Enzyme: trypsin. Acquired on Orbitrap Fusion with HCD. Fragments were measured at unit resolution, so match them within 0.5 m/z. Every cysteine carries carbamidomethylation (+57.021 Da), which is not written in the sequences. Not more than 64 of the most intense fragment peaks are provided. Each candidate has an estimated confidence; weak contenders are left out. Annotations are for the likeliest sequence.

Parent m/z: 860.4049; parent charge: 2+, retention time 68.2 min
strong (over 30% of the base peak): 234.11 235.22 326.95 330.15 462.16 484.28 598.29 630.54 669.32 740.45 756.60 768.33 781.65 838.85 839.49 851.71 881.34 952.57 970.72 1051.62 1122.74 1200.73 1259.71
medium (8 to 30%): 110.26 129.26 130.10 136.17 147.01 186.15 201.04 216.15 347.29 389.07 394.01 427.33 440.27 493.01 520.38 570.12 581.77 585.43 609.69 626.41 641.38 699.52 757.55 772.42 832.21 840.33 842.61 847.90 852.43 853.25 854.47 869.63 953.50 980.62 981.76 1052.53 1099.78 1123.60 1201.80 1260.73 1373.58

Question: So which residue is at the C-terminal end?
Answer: Residue: lysine (K).

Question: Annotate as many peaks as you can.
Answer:
mz,ion
851.71,p-H2O++
839.49,y7
630.54,y11++
781.65,y14++
1122.74,y10
330.15,b3
1051.62,y9
669.32,b6
952.57,y8
234.11,y2
768.33,b7
462.16,y4
881.34,b8
1259.71,y11
740.45,y6
598.29,b5
980.62,b9
347.29,y3
1373.58,b12
953.50,y8 13C
1260.73,y11 13C
136.17,immonium Y
1123.60,y10 13C
129.26,y1-H2O
772.42,y14-H2O++
840.33,y7 13C
1052.53,y9 13C
216.15,y2-H2O
110.26,immonium H
641.38,a6
981.76,b9 13C

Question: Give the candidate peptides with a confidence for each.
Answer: [Carbamyl]-DNGMHAVIVYDDLSK (confidence 85%)

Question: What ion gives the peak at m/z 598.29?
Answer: m/z: 598.29 | Ion: b5 | Description: the first 5 residues (DNGMH), charge 1+